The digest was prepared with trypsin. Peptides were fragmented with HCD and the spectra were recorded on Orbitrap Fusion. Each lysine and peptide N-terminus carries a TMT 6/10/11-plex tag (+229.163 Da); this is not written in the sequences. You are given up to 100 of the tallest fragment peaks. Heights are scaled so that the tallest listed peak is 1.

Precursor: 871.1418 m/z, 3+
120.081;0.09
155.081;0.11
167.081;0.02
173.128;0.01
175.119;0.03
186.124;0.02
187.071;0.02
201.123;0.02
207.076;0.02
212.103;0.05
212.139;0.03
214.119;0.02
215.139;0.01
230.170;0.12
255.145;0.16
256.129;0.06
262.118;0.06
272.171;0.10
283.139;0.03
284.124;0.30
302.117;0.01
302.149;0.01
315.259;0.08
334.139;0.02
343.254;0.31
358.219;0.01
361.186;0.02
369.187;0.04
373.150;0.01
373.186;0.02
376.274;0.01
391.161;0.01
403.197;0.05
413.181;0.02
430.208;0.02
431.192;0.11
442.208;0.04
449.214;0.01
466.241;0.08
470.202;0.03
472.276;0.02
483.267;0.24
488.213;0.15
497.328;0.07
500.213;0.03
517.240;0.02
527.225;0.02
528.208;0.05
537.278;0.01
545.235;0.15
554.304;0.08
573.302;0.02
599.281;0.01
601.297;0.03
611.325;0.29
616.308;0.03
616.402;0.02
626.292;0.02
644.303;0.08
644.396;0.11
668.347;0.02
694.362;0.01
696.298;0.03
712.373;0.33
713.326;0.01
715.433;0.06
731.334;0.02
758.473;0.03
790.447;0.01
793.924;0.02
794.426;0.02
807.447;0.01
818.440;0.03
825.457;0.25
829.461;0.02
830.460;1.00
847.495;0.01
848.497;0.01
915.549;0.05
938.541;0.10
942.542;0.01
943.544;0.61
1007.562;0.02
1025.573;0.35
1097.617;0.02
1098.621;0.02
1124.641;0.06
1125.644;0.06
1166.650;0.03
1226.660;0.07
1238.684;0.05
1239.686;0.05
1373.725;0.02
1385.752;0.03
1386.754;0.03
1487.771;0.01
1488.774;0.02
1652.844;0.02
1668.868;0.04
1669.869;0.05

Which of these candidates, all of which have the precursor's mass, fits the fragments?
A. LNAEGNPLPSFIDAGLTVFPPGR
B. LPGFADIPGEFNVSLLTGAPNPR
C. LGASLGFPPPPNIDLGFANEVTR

The answer is B, LPGFADIPGEFNVSLLTGAPNPR. Looking at matched b and y ions, we get 5 for A, 23 for B and 2 for C.

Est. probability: 0.99
Annotated peaks: 830.460 (b6+), 943.544 (b7+), 1025.573 (y10+), 712.373 (y7+), 343.254 (b1+), 284.124 (PGE internal), 611.325 (y6+), 825.457 (y8+), 483.267 (y4+), 255.145 (y2-NH3+), 545.235 (PGEFN internal), 488.213 (PGFAD internal), 230.170 (tag ion), 431.192 (PGEF internal), 644.396 (b4+), 155.081 (PG internal), 938.541 (y9+), 272.171 (y2+), 120.081 (F immonium), 466.241 (y4-NH3+), 644.303 (PGEFNV internal), 315.259 (a1+), 554.304 (y5+), 1226.660 (b10+), 497.328 (b3+), 1125.644 (y11+ M+1), 262.118 (FN internal), 715.433 (b5+), 1124.641 (y11+), 212.103 (PN internal), 915.549 (a7+), 1239.686 (y12+ M+1), 1238.684 (y12+), 1669.869 (y16+ M+1), 369.187 (y3-NH3+), 1668.868 (y16+), 1386.754 (y13+ M+1), 283.139 (APN internal), 601.297 (PGFADI internal), 175.119 (y1+), 1385.752 (y13+), 214.119 (NV internal), 1007.562 (y10-H2O+), 616.402 (a4+), 334.139 (FAD internal), 1098.621 (b9+ M+1), 201.123 (SL internal), 1373.725 (b11+), 1488.774 (b12+ M+1), 186.124 (NV-CO internal), 361.186 (FNV internal), 373.186 (PGFA internal), 1097.617 (b9+), 187.071 (AD internal), 173.128 (SL-CO internal), 807.447 (y8-H2O+), 215.139 (LT internal), 1487.771 (b12+), 302.149 (PGF internal), 391.161 (EFN internal), 694.362 (y7-H2O+), 537.278 (y5-NH3+), 373.150 (EFN-H2O internal)